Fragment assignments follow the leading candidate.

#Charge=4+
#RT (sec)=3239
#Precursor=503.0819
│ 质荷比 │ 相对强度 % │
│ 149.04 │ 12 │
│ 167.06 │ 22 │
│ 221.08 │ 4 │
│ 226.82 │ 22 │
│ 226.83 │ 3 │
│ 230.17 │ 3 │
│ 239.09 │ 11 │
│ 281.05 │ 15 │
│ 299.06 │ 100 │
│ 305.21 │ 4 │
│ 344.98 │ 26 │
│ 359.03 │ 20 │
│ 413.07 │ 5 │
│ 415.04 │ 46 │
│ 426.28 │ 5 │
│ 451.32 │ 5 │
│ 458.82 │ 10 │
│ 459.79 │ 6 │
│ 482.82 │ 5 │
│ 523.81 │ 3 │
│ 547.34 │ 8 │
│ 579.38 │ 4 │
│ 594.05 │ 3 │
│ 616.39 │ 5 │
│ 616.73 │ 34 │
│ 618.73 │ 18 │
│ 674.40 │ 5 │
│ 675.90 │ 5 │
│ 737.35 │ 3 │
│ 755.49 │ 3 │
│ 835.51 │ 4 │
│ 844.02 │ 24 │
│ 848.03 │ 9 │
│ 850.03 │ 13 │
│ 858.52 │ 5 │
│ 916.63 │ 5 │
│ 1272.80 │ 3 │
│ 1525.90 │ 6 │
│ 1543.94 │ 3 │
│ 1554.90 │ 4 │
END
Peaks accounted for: 916.63 [y5]; 458.82 [y5(2+)]; 1272.80 [y8]; 426.28 [b2(2+)]; 482.82 [b3(2+)]; 547.34 [b4(2+)]; 579.38 [b7(3+)]; 305.21 [cleaved tag]
Putative peptide: [TMTpro]-K[TMTpro]NLEPLK[TMTpro]VR - low, 55%; or [TMTpro]-K[TMTpro]NIEPLK[TMTpro]VR - very low, 35%
Precursor neutral mass: 2008.298 Da

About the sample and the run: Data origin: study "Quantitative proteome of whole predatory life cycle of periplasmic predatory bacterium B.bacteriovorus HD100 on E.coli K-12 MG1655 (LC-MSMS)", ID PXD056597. Sample source (organism): Bdellovibrio bacteriovorus HD100. Sample conditions: strain: HD100 and K-12 MG1655; material: cell pellet; genotype: wild type; medium: Ca/HEPES buffer. Digest: trypsin. Acquisition instrument: Orbitrap Fusion Lumos.